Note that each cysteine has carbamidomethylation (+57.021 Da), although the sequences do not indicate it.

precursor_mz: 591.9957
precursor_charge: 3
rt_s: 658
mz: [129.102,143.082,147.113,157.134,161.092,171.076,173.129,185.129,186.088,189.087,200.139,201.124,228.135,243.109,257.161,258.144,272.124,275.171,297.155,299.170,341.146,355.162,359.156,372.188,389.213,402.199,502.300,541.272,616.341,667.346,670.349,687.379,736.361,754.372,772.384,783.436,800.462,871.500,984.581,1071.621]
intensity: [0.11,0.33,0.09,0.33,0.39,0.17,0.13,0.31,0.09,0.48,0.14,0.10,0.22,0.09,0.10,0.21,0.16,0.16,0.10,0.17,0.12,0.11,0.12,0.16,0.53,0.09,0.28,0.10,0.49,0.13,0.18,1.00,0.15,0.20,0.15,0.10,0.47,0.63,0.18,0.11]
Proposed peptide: STTSVNLSIALANLNQK (0.99)
Elemental formula: C75H132N22O27
Calculated mass: 1772.9632 Da
Precursor error: +1.2 ppm
Cleavages seen: 11 of 16
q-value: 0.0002
Protein's organism: Helicobacter pylori
Precursor neutral mass: 1772.965 Da
Residues whose order the peaks leave open: S1-T2, T3-L7
Labelled peaks: 129.102 = y1-H2O; 147.113 = y1; 157.134 = internal IA-CO; 161.092 = a2; 171.076 = b2-H2O; 173.129 = internal LS-CO; 185.129 = internal IA; 186.088 = internal AN; 189.087 = b2; 200.139 = internal NL-CO; 201.124 = internal LS; 228.135 = internal NL; 243.109 = internal NQ; 257.161 = y2-H2O; 258.144 = y2-NH3; 272.124 = b3-H2O; 275.171 = y2; 299.170 = internal LAN; 359.156 = b4-H2O; 372.188 = y3-NH3; 389.213 = y3; 402.199 = internal TSVN; 502.300 = y4; 616.341 = y5; 670.349 = y6-NH3; 687.379 = y6; 772.384 = b8-H2O; 783.436 = y7-NH3; 800.462 = y7; 871.500 = y8; 984.581 = y9; 1071.621 = y10

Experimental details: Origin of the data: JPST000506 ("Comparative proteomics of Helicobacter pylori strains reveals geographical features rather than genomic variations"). Proteins were proteolysed with trypsin.